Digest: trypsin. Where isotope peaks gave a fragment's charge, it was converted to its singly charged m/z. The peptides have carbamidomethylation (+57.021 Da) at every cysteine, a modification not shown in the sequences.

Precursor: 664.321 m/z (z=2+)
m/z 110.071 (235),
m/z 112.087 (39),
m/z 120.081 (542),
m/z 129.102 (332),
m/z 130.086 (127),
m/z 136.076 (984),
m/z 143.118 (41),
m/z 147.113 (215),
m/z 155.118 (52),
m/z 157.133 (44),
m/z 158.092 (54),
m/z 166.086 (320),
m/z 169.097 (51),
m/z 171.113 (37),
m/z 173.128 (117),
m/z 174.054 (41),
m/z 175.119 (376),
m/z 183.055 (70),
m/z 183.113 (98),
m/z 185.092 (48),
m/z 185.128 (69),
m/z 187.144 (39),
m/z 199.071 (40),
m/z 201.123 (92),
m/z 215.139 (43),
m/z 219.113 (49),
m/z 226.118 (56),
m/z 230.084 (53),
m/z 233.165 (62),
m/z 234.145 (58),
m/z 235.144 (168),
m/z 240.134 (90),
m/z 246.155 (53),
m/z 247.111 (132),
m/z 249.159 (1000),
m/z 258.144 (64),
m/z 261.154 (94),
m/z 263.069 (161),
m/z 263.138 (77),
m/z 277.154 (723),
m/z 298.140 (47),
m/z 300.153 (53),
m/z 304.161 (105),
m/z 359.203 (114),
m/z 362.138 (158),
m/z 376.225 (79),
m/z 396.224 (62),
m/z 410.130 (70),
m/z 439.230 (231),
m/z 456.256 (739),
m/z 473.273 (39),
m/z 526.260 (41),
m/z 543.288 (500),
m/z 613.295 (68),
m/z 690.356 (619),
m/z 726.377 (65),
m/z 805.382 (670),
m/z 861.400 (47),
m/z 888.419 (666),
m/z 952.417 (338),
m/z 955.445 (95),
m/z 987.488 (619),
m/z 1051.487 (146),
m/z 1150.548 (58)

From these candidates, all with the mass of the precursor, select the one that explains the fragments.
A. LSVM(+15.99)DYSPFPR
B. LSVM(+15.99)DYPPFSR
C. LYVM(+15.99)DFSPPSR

LYVM(+15.99)DFSPPSR, choice C. Matched fragment ions of the b and y series: 2 for A, 2 for B and 10 for C.

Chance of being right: 99%
Peak labels: 112.087 immonium R-NH3 | 120.081 immonium F | 136.076 immonium Y | 158.092 y1-NH3 | 175.119 y1 | 185.092 int(SP) | 235.144 int(YV-CO) | 247.111 int(VM(+15.99)) | 249.159 a2 | 263.069 int(M(+15.99)D) | 263.138 int(YV) | 277.154 b2 | 359.203 y3 | 362.138 int(VM(+15.99)D) | 376.225 b3 | 439.230 y4-NH3 | 456.256 y4 | 526.260 y5-NH3 | 543.288 y5 | 690.356 y6 | 805.382 y7 | 888.419 y8-CH4SO | 952.417 y8 | 987.488 y9-CH4SO | 1051.487 y9 | 1150.548 y10-CH4SO